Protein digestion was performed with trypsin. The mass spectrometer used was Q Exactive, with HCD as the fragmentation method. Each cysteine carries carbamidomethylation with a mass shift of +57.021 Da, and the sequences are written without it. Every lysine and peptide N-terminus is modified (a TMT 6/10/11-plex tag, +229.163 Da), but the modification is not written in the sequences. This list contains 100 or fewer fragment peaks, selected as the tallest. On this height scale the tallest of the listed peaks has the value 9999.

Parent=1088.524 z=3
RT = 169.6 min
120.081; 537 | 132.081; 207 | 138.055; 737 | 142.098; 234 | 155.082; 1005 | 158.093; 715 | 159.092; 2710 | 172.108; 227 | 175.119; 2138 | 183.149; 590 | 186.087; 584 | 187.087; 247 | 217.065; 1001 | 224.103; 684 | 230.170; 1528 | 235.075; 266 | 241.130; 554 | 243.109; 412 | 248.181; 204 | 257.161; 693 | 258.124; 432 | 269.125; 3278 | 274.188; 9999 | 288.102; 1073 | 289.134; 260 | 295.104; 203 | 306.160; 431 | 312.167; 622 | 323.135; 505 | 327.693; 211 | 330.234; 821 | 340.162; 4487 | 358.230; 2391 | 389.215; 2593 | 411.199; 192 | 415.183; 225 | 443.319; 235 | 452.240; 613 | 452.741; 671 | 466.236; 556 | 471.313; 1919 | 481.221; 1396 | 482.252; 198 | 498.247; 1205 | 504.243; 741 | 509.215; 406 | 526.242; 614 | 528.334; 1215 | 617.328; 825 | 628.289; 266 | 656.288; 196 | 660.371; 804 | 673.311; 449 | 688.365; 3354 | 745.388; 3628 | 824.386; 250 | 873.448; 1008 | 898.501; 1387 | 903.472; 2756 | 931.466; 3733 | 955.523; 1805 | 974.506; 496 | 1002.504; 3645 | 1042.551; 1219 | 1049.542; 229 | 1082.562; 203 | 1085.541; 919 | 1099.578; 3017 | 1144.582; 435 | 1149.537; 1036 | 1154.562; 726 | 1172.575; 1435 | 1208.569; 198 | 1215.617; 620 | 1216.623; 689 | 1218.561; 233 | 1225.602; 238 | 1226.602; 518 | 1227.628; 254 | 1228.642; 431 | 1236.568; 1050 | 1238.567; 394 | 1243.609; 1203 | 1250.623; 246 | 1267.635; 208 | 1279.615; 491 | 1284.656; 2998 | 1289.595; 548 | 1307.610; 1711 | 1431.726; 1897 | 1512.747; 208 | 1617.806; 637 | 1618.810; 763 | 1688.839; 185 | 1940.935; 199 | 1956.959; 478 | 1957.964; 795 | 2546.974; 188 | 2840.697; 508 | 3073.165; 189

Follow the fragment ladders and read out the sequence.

Precursor m/z 1088.524, charge 3+, neutral mass 3262.550 Da.

Series: y; read from: C-terminus; start: water plus a proton (19.018):
y1 175.119: +156.101 = R
y2 274.188: +99.069 = V
y3 389.215: +115.027 = D
y4 504.243: +115.028 = D
y5 617.328: +113.085 = L/I
y 898.501: +281.173 = a gap that this step does not resolve
y 955.523: +57.022 = G
y 1042.551: +87.028 = S
y 1099.578: +57.027 = G
y 1227.628: +128.050 = Q
y 1284.656: +57.028 = G
y 1431.726: +147.070 = F
y 1617.806: +186.080 = W
y 1688.839: +71.033 = A
y 1956.959: +268.120 = a gap that this step does not resolve
From the final y ion to the whole peptide (MH+): 1306.60 = a gap that this step does not resolve

b series, read from the N-terminus, starting from a proton (1.007):
b1 358.230: +357.223 = Q with the terminal +229.16
b2 471.313: +113.083 = L/I
b3 528.334: +57.021 = G
b4 688.365: +160.031 = C(+57.02)
b5 745.388: +57.023 = G
b6 931.466: +186.078 = W
b7 1002.504: +71.038 = A
b8 1149.537: +147.033 = M(+15.99)
b9 1236.568: +87.031 = S
b10 1307.610: +71.042 = A

Reading, N- to C-terminus: QLGCGWAM[+15.9949]SA(268.120 Da)AWFGQGSG(281.173 Da)LDDVR (unresolved stretches are given as masses). Any L could be I.

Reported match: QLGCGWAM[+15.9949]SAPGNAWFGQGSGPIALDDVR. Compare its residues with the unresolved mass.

268.120 = PGN (calculated 268.117)
281.173 = PIA (calculated 281.174)
Whole peptide: calculated 3262.549 Da, measured 3262.550.

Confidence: confident
Peak annotations: imm F 120.081; PG internal 155.082; y1-17 158.093; imm W 159.092; y1 175.119; NA internal 186.087; M[+15.9949]S-18 internal 217.065; tag ion 230.170; M[+15.9949]S internal 235.075; GNA internal 243.109; y2-17 257.161; WA internal 258.124; PGN internal 269.125; y2 274.188; a1 330.234; APGN internal 340.162; b1 358.230; y3 389.215; ALDD internal 415.183; a2 443.319; b2 471.313; y4 504.243; PGNAW internal 526.242; b3 528.334; y5 617.328; a4 660.371; PGNAWF internal 673.311; b4 688.365; b5 745.388; y8 898.501; a6 903.472; b6 931.466; y9 955.523; a7 974.506; b7 1002.504; y10 1042.551; b8-64 1085.541; y11 1099.578; b8 1149.537; b9-64 1172.575; a9 1208.569; b9-18 1218.561; y12 1227.628; b9 1236.568; b10-64 1243.609; y13-17 1267.635; a10 1279.615; y13 1284.656; b10-18 1289.595; b10 1307.610; y14 1431.726; y15 1617.806; y15 iso1 1618.810; y16 1688.839; y19 1956.959; y19 iso1 1957.964